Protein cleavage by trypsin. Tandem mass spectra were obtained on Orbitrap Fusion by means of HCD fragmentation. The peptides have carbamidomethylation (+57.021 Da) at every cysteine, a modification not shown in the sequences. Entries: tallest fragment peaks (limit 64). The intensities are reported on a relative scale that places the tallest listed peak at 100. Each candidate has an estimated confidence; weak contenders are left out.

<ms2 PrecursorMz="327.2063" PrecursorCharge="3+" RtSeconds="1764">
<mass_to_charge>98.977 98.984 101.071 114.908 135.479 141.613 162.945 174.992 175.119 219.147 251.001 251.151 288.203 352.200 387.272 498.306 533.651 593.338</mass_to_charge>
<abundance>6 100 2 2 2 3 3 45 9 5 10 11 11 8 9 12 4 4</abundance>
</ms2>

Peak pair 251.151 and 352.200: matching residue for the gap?
For a gap of 101.049, the match is threonine (T), with residue mass 101.048.

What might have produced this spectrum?
LHTLQVIR
Confidence: secure

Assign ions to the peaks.
175.119 (y1); 288.203 (y2); 387.272 (y3); 251.151 (b2); 352.200 (b3); 593.338 (b5); 498.306 (y4-NH3); 101.071 (immonium Q)

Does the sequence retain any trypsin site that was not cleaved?
The peptide contains none.